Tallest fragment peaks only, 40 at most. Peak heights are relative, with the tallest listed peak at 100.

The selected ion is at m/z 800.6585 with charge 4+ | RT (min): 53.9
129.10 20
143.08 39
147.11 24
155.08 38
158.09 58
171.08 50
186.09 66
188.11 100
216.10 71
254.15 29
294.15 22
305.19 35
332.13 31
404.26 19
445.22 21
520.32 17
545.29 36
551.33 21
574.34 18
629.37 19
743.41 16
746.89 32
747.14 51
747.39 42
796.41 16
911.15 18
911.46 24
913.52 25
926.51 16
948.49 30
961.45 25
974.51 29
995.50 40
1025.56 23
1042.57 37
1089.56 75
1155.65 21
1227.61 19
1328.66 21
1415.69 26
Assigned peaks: 147.11 is y1, 294.15 is y2, 520.32 is y4, 1089.56 is y9, 545.29 is y9++, 746.89 is y29++++, 216.10 is b2, 129.10 is y1-H2O, 1025.56 is y9-CH4SO, 188.11 is a2, 186.09 is internal-GAG, 254.15 is internal-PGV, 747.14 is y29++++ iso1, 747.39 is y29++++ iso2
Shortlist: {"NTPGVTGFLGSHGAGSKPNSLMPEEVDLLM[+15.9949]K": "low"}

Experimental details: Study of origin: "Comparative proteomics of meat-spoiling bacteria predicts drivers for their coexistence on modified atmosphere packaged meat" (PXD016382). Sample details: material: bacterial cells; medium: meat simulation medium; time: exponential growth phase. Protein digestion was performed with trypsin. Precursors were fragmented using HCD; instrument: Q Exactive HF-X.